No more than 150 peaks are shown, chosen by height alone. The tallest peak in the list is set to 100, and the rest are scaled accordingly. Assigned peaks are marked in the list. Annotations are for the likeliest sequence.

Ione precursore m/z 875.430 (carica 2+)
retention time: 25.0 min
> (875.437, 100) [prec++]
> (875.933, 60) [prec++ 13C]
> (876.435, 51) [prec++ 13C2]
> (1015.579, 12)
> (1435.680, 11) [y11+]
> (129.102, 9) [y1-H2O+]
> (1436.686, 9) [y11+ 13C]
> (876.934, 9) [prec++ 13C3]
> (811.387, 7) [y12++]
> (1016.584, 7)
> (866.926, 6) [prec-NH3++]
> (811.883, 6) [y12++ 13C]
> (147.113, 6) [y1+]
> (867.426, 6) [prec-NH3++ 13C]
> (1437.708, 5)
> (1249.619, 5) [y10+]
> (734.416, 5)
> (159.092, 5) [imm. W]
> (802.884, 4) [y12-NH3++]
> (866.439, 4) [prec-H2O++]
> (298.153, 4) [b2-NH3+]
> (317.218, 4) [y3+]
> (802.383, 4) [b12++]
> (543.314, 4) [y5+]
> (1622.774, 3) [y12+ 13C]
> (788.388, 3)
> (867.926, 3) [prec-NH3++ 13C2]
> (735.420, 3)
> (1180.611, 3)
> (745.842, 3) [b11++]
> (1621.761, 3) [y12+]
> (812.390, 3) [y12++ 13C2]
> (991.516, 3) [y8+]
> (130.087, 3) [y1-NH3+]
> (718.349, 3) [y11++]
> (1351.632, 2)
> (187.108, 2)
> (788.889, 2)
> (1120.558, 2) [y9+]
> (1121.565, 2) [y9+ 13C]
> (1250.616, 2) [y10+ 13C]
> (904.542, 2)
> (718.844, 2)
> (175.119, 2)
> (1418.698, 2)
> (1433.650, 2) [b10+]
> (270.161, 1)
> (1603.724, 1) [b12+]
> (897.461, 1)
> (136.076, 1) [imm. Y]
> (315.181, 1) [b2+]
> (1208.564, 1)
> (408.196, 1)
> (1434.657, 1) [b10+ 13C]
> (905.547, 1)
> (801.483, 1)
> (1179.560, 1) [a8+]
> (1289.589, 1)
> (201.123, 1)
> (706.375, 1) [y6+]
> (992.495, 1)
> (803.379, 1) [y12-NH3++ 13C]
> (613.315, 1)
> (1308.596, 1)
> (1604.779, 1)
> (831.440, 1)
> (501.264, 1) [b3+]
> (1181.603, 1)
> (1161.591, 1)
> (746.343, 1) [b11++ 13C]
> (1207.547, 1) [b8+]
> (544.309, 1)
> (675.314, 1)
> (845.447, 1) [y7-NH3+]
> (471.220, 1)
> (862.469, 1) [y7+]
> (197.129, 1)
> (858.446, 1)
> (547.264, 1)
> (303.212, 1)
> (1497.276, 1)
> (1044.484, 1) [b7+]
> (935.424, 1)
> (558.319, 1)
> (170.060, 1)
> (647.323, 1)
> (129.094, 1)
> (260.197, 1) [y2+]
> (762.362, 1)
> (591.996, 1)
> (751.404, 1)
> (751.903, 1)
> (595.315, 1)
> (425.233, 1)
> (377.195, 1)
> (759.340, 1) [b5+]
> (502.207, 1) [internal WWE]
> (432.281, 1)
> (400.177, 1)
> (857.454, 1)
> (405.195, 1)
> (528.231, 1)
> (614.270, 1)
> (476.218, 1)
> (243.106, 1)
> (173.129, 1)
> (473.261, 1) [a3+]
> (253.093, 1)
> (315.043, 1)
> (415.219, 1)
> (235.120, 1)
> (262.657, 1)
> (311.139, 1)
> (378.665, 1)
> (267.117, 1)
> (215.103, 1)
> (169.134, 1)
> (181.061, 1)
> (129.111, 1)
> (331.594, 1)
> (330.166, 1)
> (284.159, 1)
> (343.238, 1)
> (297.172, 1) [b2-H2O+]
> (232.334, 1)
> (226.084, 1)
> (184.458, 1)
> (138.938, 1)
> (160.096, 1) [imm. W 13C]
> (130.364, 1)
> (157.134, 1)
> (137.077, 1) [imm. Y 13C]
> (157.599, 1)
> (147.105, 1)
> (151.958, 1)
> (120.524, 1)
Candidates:
  KWWEEERYPEGIK | firm, 99%
Elemental formula: C82H116N20O23; Explained intensity: 77%; Backbone bonds with an ion: 11 of 12; Protein match: DNA topoisomerase 1 (TOP1, P11387); Precursor neutral mass: 1748.845 Da; Order taken from the database: P9-E10

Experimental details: Biological source: Homo sapiens. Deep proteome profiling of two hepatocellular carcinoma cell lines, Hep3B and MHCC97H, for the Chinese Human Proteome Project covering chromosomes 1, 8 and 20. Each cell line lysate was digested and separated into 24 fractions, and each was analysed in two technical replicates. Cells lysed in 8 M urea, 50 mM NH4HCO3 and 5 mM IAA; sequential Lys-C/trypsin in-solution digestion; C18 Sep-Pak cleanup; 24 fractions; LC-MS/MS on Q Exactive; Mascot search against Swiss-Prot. Note that fragmentation was by HCD.